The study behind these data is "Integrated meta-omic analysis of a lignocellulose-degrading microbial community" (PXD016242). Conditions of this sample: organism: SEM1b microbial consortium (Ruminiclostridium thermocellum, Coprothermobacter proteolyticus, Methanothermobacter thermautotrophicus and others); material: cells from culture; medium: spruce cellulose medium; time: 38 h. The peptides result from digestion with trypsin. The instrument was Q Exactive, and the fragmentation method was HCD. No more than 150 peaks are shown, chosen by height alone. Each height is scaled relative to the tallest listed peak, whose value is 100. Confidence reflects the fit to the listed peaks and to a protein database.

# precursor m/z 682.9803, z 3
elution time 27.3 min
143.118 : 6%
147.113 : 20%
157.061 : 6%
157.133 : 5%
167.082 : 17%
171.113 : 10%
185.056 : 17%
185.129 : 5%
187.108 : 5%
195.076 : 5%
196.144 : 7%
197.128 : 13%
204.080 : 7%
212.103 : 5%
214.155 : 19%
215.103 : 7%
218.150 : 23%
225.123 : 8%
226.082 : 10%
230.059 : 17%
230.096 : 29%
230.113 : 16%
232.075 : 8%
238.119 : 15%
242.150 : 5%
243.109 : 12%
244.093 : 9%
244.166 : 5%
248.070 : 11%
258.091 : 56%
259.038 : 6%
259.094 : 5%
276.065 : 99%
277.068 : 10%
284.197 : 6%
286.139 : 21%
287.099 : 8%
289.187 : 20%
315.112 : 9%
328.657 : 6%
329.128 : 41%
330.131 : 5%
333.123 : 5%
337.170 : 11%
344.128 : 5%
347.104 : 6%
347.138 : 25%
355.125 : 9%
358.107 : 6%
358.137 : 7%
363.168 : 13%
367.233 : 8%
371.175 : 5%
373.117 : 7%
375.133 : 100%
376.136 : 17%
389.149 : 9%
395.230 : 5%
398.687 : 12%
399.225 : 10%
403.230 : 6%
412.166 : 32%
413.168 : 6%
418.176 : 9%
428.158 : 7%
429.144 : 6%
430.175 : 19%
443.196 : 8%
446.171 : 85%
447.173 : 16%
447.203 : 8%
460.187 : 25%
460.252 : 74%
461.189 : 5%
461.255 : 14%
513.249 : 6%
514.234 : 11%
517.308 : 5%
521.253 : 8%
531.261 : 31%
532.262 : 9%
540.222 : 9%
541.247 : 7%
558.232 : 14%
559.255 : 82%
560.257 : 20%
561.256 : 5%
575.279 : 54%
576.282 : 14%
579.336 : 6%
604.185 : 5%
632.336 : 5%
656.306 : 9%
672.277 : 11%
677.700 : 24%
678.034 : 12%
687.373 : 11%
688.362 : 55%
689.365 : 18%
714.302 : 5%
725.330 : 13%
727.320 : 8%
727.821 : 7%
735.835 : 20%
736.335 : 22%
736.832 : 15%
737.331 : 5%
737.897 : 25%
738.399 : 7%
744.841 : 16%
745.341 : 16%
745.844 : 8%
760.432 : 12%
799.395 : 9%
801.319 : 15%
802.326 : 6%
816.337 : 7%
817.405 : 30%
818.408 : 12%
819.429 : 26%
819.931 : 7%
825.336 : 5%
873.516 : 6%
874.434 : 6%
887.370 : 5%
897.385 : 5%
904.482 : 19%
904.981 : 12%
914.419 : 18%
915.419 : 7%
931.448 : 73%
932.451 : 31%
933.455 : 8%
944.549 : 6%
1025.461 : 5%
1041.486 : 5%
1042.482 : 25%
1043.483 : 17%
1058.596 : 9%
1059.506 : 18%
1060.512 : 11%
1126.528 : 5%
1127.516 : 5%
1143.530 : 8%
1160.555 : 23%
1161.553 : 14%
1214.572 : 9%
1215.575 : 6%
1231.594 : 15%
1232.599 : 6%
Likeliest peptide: C[Carbamidomethyl]DVALPC[Carbamidomethyl]ATQNELDGNAAK (0.99)
Mods: carbamidomethylation on C1 and carbamidomethylation on C7
Bonds covered: 17 of 18
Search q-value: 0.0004
Protein match: Glutamate dehydrogenase (Cthe_0374, A3DCD3)
Protein positions: 312-330
Organism: Acetivibrio thermocellus
Precursor neutral mass: 2045.919 Da
Order taken from the database: C1-D2
Peak identities:
int(VA-CO)	143.118
y1	147.113
int(AL-CO)	157.133
int(VA)	171.113
int(AL)	185.129
int(DV-CO)	187.108
int(C[Carbamidomethyl]A-CO)	204.080
int(TQ-H2O)	212.103
int(DV)	215.103
y2	218.150
int(NE-H2O)	226.082
int(PC[Carbamidomethyl]-CO)	230.096
int(TQ)	230.113
int(C[Carbamidomethyl]A)	232.075
int(QN)	243.109
int(NE)	244.093
a2	248.070
int(PC[Carbamidomethyl])	258.091
int(PC[Carbamidomethyl]) iso1	259.094
b2	276.065
b2 iso1	277.068
int(VAL)	284.197
int(DVA)	286.139
int(DGN)	287.099
y3	289.187
int(C[Carbamidomethyl]AT-H2O)	315.112
int(PC[Carbamidomethyl]A)	329.128
int(PC[Carbamidomethyl]A) iso1	330.131
int(C[Carbamidomethyl]AT)	333.123
a3	347.138
int(DGNA)	358.137
int(LPC[Carbamidomethyl])	371.175
b3	375.133
b3 iso1	376.136
int(DVAL)	399.225
y4	403.230
a4	418.176
b4-H2O	428.158
int(PC[Carbamidomethyl]AT)	430.175
b4	446.171
b4 iso1	447.173
y5	460.252
y5 iso1	461.255
y10-H2O++	521.253
a5	531.261
a5 iso1	532.262
b5-H2O	541.247
int(PC[Carbamidomethyl]ATQ)	558.232
b5	559.255
b5 iso1	560.257
b5 iso2	561.256
y6	575.279
y6 iso1	576.282
b6	656.306
int(PC[Carbamidomethyl]ATQN)	672.277
y7	688.362
y7 iso1	689.365
y14-H2O++	735.835
y14-NH3++	736.335
y14-NH3++ iso1	736.832
y14-NH3++ iso2	737.331
y14++	744.841
y14++ iso1	745.341
y14++ iso2	745.844
y8-H2O	799.395
b7	816.337
y8	817.405
y8 iso1	818.408
b8	887.370
y9-NH3	914.419
y9-NH3 iso1	915.419
y9	931.448
y9 iso1	932.451
y9 iso2	933.455
y10-NH3	1042.482
y10-NH3 iso1	1043.483
y10	1059.506
y10 iso1	1060.512
y11-NH3	1143.530
y11	1160.555
y11 iso1	1161.553
y12-NH3	1214.572
y12-NH3 iso1	1215.575
y12	1231.594
y12 iso1	1232.599